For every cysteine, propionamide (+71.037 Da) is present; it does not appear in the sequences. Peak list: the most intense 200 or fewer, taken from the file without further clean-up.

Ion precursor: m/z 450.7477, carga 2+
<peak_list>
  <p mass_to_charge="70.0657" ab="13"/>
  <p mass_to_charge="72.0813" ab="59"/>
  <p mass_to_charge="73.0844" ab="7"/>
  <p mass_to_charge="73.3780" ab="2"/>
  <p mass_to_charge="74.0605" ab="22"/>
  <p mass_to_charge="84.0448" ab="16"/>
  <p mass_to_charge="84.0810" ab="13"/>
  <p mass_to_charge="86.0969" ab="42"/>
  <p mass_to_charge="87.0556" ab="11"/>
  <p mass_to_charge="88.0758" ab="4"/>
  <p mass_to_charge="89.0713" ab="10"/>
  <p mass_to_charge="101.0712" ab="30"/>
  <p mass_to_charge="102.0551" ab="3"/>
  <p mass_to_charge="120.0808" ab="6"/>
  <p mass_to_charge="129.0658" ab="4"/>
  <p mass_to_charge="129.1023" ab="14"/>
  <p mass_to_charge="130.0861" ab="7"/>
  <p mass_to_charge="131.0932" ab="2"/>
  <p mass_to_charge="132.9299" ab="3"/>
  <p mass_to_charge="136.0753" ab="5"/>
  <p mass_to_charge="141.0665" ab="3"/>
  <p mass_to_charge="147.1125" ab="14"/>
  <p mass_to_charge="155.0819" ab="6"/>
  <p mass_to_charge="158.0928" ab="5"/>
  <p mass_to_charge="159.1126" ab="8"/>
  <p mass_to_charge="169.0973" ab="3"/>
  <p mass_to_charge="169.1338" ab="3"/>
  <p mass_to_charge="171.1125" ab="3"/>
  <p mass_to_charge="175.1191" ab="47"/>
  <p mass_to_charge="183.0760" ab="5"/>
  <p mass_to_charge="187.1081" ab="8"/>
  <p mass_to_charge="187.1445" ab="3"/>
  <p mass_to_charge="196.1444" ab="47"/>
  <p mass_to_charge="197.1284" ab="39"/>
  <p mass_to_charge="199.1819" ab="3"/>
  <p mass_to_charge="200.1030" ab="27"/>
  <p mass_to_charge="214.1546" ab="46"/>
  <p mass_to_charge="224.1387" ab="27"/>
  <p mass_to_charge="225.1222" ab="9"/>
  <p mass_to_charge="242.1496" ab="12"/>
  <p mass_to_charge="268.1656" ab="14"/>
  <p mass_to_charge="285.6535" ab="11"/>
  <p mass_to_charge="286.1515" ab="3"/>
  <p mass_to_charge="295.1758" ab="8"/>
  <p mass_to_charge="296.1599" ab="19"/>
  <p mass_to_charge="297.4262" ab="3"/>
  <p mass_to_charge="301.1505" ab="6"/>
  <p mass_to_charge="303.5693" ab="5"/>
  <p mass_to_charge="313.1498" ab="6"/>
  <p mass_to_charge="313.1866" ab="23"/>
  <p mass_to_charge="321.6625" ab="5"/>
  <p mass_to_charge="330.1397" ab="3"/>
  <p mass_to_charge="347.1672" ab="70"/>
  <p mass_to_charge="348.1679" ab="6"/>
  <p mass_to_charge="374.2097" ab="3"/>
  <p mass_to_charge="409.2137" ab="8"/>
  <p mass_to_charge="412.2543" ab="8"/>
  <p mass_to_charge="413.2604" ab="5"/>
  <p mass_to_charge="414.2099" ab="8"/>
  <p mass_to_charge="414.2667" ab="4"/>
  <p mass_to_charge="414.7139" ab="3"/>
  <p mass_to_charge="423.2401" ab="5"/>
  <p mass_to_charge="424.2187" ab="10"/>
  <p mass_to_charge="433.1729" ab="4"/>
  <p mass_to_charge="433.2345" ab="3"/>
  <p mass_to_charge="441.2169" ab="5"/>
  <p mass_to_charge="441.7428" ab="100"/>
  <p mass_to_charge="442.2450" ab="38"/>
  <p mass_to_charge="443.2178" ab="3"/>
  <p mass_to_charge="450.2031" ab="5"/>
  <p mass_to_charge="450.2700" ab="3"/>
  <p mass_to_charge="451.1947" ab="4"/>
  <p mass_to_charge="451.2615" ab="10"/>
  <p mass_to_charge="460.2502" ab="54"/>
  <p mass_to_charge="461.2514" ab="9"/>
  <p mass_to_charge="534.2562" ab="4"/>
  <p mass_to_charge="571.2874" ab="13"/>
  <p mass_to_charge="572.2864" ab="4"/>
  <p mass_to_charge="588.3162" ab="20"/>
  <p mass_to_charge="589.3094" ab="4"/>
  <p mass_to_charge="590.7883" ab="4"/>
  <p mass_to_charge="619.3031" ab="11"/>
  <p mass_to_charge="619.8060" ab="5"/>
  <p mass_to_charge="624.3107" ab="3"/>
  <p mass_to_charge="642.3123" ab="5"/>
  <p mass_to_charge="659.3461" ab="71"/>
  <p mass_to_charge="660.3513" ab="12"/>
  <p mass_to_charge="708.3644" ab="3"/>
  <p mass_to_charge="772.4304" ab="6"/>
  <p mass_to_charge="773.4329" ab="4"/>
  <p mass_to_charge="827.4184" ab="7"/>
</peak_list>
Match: QLAQIGDR
Match confidence: 99%
Runners-up: none
Mods: none
Elemental formula: C37H65N13O13
Calculated monoisotopic mass: 899.4825 Da
Error: -1.8 ppm
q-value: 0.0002
Source protein: BH3-interacting domain death agonist (BID, F6QP63)
Species: Bos taurus
Precursor neutral mass: 899.481 Da
Annotation: 84.0448 imm(Q-NH3); 86.0969 imm(L/I); 101.0712 a1; 158.0928 y1-NH3; 171.1125 int. IG; 175.1191 y1; 200.1030 int. AQ; 214.1546 a2; 224.1387 b2-H2O; 225.1222 b2-NH3; 242.1496 b2; 285.6535 y5-H2O^2; 295.1758 b3-H2O; 296.1599 b3-NH3; 313.1866 b3; 321.6625 y6-NH3^2; 330.1397 y3-NH3; 347.1672 y3; 348.1679 y3+i; 424.2187 b4-NH3; 441.7428 parent-H2O^2; 442.2450 parent-H2O^2+i; 460.2502 y4; 461.2514 y4+i; 571.2874 y5-NH3; 572.2864 y5-NH3+i; 659.3461 y6; 660.3513 y6+i; 708.3644 b7-H2O; 772.4304 y7; 773.4329 y7+i

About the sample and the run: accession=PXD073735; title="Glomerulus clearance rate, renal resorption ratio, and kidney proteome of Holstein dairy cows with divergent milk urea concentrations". Organism(s): Bos taurus. Experimental condition: strain: German Holstein; material: kidney cortex and medulla; medium: total mixed ration, 15% crude protein. The protease used was trypsin. The instrument used was Q Exactive HF.